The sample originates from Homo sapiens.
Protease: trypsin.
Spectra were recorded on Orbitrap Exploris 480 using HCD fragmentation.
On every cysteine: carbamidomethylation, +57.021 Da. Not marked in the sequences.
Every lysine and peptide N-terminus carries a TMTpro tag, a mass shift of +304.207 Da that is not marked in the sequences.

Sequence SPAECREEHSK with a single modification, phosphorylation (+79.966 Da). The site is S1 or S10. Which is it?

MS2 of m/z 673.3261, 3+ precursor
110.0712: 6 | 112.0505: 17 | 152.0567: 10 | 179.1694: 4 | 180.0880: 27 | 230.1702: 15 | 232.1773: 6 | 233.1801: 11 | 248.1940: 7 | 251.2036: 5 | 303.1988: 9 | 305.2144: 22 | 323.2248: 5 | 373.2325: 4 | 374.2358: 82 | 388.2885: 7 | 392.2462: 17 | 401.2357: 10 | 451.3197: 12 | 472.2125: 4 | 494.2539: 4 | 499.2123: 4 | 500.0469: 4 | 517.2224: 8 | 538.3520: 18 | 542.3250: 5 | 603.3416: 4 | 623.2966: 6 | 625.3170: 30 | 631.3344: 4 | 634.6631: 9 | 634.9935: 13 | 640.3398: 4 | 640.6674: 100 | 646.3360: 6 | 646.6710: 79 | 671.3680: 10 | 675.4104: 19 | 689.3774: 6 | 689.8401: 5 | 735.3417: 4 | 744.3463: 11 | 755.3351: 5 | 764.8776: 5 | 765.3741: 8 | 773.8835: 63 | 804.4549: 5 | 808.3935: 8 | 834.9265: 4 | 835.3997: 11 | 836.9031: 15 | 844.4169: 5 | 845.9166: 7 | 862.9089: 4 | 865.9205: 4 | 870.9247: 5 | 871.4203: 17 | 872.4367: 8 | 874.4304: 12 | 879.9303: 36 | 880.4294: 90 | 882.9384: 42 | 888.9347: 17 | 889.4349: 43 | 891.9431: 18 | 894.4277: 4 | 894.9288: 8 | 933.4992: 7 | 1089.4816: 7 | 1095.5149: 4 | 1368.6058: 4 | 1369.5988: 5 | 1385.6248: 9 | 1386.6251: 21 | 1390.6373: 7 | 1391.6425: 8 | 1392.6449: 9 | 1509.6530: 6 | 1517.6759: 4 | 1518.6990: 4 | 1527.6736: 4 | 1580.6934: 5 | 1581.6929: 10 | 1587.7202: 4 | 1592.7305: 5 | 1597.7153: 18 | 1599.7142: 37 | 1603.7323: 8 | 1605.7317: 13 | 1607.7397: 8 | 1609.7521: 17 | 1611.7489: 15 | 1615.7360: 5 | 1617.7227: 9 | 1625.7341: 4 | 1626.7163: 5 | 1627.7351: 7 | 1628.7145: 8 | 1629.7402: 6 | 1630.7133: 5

ion(s): y7²⁺ at 625.3170, y3 at 675.4104 and y10²⁺ at 773.8835 | fits: S1 | does not fit: S10. S1 is the modified position, so the peptide reads S[+79.9663]PAECREEHSK.

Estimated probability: 99%
Fragment ions: 640.6674 is parent-H3PO4³⁺ | 773.8835 is y10²⁺ | 625.3170 is y7²⁺ | 305.2144 is tag ion | 675.4104 is y3 | 538.3520 is y2 | 451.3197 is y1 | 671.3680 is b4-H3PO4 | 765.3741 is y10-NH3²⁺ | 517.2224 is internal AECR | 933.4992 is y5 | 110.0712 is imm H | 623.2966 is b8-H3PO4²⁺ | 689.8401 is y8²⁺ | 764.8776 is y10-H2O²⁺ | 542.3250 is b3-H3PO4 | 804.4549 is y4 | 735.3417 is b10-H3PO4²⁺ | 472.2125 is b1 | 494.2539 is b6-H3PO4²⁺